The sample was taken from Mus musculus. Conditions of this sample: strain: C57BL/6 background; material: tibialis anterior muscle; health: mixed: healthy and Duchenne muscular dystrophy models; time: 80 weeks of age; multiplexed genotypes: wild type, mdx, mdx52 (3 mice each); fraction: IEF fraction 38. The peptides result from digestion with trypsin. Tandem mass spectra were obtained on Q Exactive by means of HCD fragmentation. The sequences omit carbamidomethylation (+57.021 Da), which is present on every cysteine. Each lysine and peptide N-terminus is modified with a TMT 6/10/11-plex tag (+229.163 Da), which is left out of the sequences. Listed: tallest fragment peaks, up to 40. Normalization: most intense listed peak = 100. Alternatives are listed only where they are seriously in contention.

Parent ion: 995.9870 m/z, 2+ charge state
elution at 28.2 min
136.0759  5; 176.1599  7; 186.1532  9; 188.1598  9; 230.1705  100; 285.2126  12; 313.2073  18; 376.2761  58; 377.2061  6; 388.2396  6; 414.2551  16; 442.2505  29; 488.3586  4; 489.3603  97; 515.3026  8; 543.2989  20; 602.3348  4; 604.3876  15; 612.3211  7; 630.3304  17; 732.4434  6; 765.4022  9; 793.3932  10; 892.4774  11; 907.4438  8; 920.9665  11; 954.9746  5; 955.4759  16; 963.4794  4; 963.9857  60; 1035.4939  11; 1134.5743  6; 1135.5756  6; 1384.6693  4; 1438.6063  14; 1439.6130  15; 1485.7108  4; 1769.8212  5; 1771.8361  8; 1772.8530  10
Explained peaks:
ion	m/z
y1 +K	376.2761
y2 +L	489.3603
y3 +D	604.3876
y4 +Q	732.4434
y5 +C	892.4774
y7 +NQ	1134.5743
y9 +SY	1384.6693
y10 +T	1485.7108
b1 +M[Oxidation]	377.2061
b2-CH4SO	442.2505
b3-CH4SO	543.2989
b4-CH4SO	630.3304
b5-CH4SO	793.3932
b7-CH4SO	1035.4939
b10-CH4SO	1438.6063
precursor-CH4SO²⁺	963.9857
imm(Y)	136.0759
tag ion	230.1705
y7 isotope	1135.5756
b10-CH4SO isotope	1439.6130
Proposed peptide: M[Oxidation]ETSYNQCQDLK (almost certain)
Molecular formula: C77[13C]8H137N19[15N]2O29S2 | Explained intensity: 74%